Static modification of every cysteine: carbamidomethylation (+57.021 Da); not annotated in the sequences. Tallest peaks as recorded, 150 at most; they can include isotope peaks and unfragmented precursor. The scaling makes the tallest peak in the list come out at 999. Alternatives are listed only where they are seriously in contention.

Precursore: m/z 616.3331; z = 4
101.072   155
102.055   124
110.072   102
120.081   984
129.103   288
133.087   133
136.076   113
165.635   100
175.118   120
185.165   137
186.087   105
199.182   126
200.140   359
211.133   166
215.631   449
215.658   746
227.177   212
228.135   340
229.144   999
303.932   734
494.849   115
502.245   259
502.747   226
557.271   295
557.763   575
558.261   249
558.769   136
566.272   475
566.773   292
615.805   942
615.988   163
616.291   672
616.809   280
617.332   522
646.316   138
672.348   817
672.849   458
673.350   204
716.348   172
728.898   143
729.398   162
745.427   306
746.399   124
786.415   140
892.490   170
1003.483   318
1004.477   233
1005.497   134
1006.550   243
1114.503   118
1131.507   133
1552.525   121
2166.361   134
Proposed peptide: NLKEIFFNILVQGAEEANKER
Conf.: 90%
Alternatives: nothing close
Mods: none; Calculated monoisotopic mass: 2461.2965 Da; Error: +2.7 ppm; Share of listed intensity explained: 49%; Backbone bonds with an ion: 8 of 20; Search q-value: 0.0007; From protein: Protein OS-9 (Os9, Q8K2C7); Neutral mass: 2461.303 Da; Order taken from the database: N1-L2, K3-F6, L10-V11, G13-E20
Interpreted peaks:
175.118	y1
1003.483	y9
502.245	y9^2
566.272	y10^2
672.348	y12^2
728.898	y13^2
228.135	b2
745.427	b6
892.490	b7
1006.550	b8
1114.503	y10-NH3
557.271	y10-H2O^2
557.763	y10-NH3^2
200.140	a2
186.087	int(QG)
199.182	int(IL-CO)
227.177	int(IL)
101.072	immonium Q
102.055	immonium E
120.081	immonium F
502.747	y9^2+i
558.261	y10-NH3^2+i
566.773	y10^2+i
672.849	y12^2+i
673.350	y12^2+2i
729.398	y13^2+i

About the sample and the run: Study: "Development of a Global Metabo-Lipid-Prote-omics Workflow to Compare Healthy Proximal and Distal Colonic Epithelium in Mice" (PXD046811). The sample was prepared from Mus musculus. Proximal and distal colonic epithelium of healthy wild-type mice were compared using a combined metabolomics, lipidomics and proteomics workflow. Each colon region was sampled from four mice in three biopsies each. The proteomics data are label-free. Recorded for this sample: genotype: wild type; health: healthy. Proteins were subjected to digestion with trypsin. Recorded with HCD fragmentation (instrument: Q Exactive HF-X).